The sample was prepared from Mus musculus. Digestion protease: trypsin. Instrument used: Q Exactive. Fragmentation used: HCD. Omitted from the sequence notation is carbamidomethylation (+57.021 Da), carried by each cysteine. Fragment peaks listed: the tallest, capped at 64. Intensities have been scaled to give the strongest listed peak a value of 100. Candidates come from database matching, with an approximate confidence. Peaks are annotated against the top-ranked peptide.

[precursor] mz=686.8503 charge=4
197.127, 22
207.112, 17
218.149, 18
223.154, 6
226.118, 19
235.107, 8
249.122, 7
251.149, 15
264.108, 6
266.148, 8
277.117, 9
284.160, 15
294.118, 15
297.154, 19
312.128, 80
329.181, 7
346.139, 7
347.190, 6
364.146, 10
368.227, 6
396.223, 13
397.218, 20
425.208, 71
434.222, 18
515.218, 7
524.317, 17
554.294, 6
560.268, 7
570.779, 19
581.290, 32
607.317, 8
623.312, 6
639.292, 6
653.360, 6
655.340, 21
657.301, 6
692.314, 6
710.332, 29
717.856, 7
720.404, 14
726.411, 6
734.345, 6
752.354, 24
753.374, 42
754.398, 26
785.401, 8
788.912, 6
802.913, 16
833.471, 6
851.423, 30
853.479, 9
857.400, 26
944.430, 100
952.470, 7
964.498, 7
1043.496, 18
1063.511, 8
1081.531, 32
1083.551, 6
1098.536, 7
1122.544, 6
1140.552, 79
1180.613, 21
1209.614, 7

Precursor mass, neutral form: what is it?
That works out to 2743.372 Da: (m/z − 1.00728) × 4.

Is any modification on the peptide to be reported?
Nope.

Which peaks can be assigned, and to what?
{"y8": 944.430, "b3": 312.128, "y10": 1140.552, "b4": 425.208, "b14²⁺": 753.374, "y5": 581.290, "b8": 851.423, "y6": 710.332, "y7": 857.400, "b7": 752.354, "internal VP": 197.127, "a4": 397.218, "internal PQA": 297.154, "internal PQ": 226.118, "y10²⁺": 570.779, "y9": 1043.496, "y2": 218.149, "y4": 434.222, "internal SF-CO": 207.112, "b15²⁺": 802.913, "internal PVS": 284.160, "b3-H2O": 294.118, "internal HL": 251.149, "internal PQAV": 396.223, "internal SFE": 364.146, "internal FE": 277.117, "internal SF": 235.107, "internal PVS-H2O": 266.148, "internal FE-CO": 249.122, "y3-H2O": 329.181, "b9": 952.470, "b11": 1209.614, "internal SFE-H2O": 346.139, "b13²⁺": 717.856, "internal PVSFE": 560.268, "b7-H2O": 734.345, "y10-H2O": 1122.544, "internal PTEVTE": 657.301, "internal HL-CO": 223.154, "y3": 347.190, "b6": 623.312}

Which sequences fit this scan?
1. SSHLPTEVTEKPQAVPVSFEFSEAK	confident

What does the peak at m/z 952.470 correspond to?
The peak at m/z 952.470 is the ion b9, which here means the first 9 residues (SSHLPTEVT), charge 1+.

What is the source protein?
Microtubule-associated protein 1B (Map1b, P14873), residues 1340 to 1364.